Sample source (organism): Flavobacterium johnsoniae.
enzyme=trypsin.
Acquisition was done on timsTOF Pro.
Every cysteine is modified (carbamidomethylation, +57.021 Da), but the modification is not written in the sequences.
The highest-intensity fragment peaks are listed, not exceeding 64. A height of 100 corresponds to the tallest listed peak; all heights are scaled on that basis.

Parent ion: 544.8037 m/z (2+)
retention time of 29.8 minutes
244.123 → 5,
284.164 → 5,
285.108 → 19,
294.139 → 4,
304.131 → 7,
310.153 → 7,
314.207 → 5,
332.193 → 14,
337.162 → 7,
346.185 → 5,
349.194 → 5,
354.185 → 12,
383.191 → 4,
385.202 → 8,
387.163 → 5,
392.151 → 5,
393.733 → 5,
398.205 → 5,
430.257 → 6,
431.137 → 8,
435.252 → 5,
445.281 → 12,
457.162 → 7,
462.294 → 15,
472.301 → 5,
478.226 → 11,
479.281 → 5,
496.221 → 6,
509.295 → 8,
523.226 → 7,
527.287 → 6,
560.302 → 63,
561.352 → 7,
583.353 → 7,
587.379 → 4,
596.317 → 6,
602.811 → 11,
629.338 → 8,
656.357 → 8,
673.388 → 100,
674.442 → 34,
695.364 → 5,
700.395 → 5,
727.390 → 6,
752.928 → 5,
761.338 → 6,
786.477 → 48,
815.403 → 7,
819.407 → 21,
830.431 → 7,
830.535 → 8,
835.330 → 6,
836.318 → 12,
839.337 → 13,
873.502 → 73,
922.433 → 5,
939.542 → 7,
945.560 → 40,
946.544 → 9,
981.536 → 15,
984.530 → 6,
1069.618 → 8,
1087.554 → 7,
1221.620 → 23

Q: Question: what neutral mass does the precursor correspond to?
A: 1087.593 Da, obtained as 2 × (m/z − 1.00728).

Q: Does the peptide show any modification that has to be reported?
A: None to report.

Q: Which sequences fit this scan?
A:
#1 NTSIIDLQGK (prob. 99%)

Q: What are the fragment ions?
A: int SII (314.207), y3 (332.193), y7++ (393.733), b4-H2O (398.205), y4 (445.281), y5 (560.302), y6-NH3 (656.357), y6 (673.388), y7 (786.477), y8 (873.502)

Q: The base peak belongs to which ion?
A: The ion y6 accounts for m/z 673.388: the last 6 residues (IDLQGK), charge 1+.